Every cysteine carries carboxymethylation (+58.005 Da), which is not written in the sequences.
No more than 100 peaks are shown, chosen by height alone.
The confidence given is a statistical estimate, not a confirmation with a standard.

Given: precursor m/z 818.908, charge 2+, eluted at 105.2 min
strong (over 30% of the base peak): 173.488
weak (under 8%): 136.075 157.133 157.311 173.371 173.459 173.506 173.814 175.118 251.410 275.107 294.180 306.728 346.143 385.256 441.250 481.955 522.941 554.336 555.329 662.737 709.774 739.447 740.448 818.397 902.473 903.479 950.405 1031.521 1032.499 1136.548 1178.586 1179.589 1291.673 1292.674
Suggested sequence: ALCLFEM[Dioxidation]PTGVPLR (probable)
Molecular formula: C72H117N17O22S2
Monoisotopic mass: 1635.8000 Da
Precursor neutral mass: 1635.801 Da
Assigned peaks: 157.133 a2, 175.118 y1, 346.143 b3, 385.256 y3, 739.447 y7, 740.448 y7 M+1, 902.473 y8, 903.479 y8 M+1, 1031.521 y9, 1178.586 y10, 1179.589 y10 M+1, 1291.673 y11, 1292.674 y11 M+1

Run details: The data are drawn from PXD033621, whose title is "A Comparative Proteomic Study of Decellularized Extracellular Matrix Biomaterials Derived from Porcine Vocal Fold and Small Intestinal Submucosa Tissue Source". The origin of the sample is Sus scrofa. Peptides were generated by digestion with trypsin. Mass spectrometer used: Orbitrap Fusion.